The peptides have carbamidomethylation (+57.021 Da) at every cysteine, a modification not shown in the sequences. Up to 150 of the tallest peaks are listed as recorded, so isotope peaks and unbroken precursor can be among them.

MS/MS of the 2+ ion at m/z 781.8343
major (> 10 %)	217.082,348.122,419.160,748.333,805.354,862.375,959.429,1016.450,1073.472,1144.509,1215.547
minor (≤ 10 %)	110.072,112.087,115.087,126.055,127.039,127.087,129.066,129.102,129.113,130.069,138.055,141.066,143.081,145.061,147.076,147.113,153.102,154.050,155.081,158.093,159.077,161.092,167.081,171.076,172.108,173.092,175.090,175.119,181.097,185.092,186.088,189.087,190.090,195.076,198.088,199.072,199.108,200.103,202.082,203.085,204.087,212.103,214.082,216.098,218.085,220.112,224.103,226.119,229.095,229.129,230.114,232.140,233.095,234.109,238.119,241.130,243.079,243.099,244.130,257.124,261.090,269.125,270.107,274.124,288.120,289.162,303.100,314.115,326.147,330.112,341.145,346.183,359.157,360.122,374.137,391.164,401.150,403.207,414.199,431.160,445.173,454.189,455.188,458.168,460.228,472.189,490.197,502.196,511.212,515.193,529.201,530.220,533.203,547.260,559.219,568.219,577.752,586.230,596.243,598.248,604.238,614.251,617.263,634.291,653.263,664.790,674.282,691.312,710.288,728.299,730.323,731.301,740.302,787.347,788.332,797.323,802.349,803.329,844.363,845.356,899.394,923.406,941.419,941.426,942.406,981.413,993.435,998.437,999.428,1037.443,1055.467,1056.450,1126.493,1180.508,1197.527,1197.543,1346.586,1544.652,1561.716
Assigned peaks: [(959.43, "y13"), (1073.47, "y15"), (1016.45, "y14"), (217.08, "b2"), (1144.51, "y16"), (348.12, "b3"), (805.35, "y11"), (748.33, "y10"), (862.38, "y12"), (1215.55, "y17"), (419.16, "b4"), (189.09, "a2"), (691.31, "y9"), (547.26, "y7"), (203.09, "internal MA"), (401.15, "b4-H2O"), (460.23, "y6"), (330.11, "b3-H2O"), (1055.47, "y15-H2O"), (634.29, "y8"), (472.19, "b5-H2O"), (274.12, "internal MAA"), (175.12, "y1"), (1126.49, "y16-H2O"), (942.41, "y13-NH3"), (1346.59, "y18"), (175.09, "internal MA-CO"), (998.44, "y14-H2O"), (1056.45, "y15-NH3"), (212.10, "internal GGP"), (269.13, "internal GGPG"), (155.08, "internal GP"), (391.16, "a4"), (218.09, "b2 iso1"), (403.21, "y5"), (586.23, "b7-H2O"), (326.15, "internal PGGGG"), (346.18, "y4"), (199.07, "b2-H2O"), (289.16, "y3"), (115.09, "internal AA-CO"), (261.09, "internal EM"), (127.09, "internal GP-CO"), (143.08, "internal AA"), (999.43, "y14-NH3"), (257.12, "internal AAGG"), (490.20, "b5"), (941.42, "y13-H2O"), (740.30, "b9-H2O"), (232.14, "y2"), (604.24, "b7"), (1197.53, "y17-H2O"), (158.09, "y1-NH3"), (200.10, "internal AAG"), (731.30, "y10-NH3"), (204.09, "internal MA iso1"), (186.09, "internal AGG"), (112.09, "imm. R-NH3"), (674.28, "y9-NH3"), (664.79, "y18-H2O++"), (788.33, "y11-NH3"), (129.07, "internal AG"), (233.10, "internal EM-CO"), (145.06, "internal GS"), (787.35, "y11-H2O"), (243.08, "internal EM-H2O"), (845.36, "y12-NH3"), (730.32, "y10-H2O"), (844.36, "y12-H2O"), (617.26, "y8-NH3"), (129.11, "imm. R"), (797.32, "b10-H2O"), (229.10, "internal GGGG"), (190.09, "a2 iso1"), (202.08, "internal GGS")]
Putative IDs:
1. SEMAAGGPGGGGSSGGGGGR	99%
Formula: C58H95N23O26S
Theoretical neutral mass: 1561.6539 Da
Intensity explained: 84%
Bonds covered: 18 of 19
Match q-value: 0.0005

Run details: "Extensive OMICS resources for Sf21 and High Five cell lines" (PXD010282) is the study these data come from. Species in the dataset: Spodoptera frugiperda and Trichoplusia ni. Sample details: strain: Sf21; material: cells; extract: tryptic peptides, high pH reversed-phase prefractionated; method: MaxQuant Andromeda peak list, HCD FTMS. Protease: trypsin. Peaks come from MaxQuant's processed lists, in which most multiply charged fragments are given as 1+.